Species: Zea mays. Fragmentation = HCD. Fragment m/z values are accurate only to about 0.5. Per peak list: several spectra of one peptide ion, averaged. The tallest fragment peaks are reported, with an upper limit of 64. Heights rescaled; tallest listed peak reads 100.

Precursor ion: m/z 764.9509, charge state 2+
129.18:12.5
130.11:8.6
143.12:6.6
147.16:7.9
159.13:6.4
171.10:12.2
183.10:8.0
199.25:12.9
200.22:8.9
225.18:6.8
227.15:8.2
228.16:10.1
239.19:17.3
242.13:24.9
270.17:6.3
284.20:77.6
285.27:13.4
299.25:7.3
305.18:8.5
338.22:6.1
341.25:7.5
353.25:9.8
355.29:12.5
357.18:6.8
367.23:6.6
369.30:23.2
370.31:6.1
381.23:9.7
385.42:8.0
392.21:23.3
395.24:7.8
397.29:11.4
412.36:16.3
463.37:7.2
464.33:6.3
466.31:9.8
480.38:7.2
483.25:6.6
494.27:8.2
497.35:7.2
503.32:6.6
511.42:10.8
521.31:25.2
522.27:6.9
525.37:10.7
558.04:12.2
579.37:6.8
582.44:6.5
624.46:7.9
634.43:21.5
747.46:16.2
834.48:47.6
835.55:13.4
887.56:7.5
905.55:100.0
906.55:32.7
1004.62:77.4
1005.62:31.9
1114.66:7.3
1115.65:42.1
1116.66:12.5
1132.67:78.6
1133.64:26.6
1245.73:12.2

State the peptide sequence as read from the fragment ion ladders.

Precursor: m/z 764.9509; charge: 2+; neutral mass: 1527.887 Da.

Take water plus a proton (19.018) as the start and read the y series from the C-terminus:
y1 147.16: +128.14 = K/Q
y3 305.18: +158.02 = a mass that would fit A + S, or G + T
y4 392.21: +87.03 = S
y5 521.31: +129.10 = E
y6 634.43: +113.12 = L/I
y7 747.46: +113.03 = L/I
y8 834.48: +87.02 = S
y9 905.55: +71.07 = A
y10 1004.62: +99.07 = V
y11 1132.67: +128.05 = K/Q
y12 1245.73: +113.06 = L/I
Remaining mass between the last y ion and MH+: 283.16 = a mass that would fit P + W

b ions read from the N-terminal end; the starting point is a proton (1.007):
b2 171.10: +170.09 = a mass that would fit A + V, or G + L/I
b3 284.20: +113.10 = L/I
b4 397.29: +113.09 = L/I
b5 525.37: +128.08 = K/Q
b6 624.46: +99.09 = V

The steps fix [170.09]LL(K/Q)VASLLES[158.02](K/Q), where a mass stands for residues that they leave open. L = Leu or Ile.

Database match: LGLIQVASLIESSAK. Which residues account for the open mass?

Gap 170.09 -> LG (170.106)
Gap 158.02 -> SA (158.069)
Its calculated mass is 1527.887 Da, and the precursor gives 1527.887.

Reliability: 0.99
Peaks accounted for: [(129.18, "y1-H2O"), (143.12, "a2"), (147.16, "y1"), (171.10, "b2"), (284.20, "b3"), (305.18, "y3"), (369.30, "a4"), (392.21, "y4"), (397.29, "b4"), (497.35, "a5"), (503.32, "y5-H2O"), (521.31, "y5"), (522.27, "y5 M+1"), (525.37, "b5"), (558.04, "y11-H2O++"), (624.46, "b6"), (634.43, "y6"), (747.46, "y7"), (834.48, "y8"), (835.55, "y8 M+1"), (887.56, "y9-H2O"), (905.55, "y9"), (906.55, "y9 M+1"), (1004.62, "y10"), (1005.62, "y10 M+1"), (1114.66, "y11-H2O"), (1115.65, "y11-NH3"), (1116.66, "y11-NH3 M+1"), (1132.67, "y11"), (1133.64, "y11 M+1"), (1245.73, "y12")]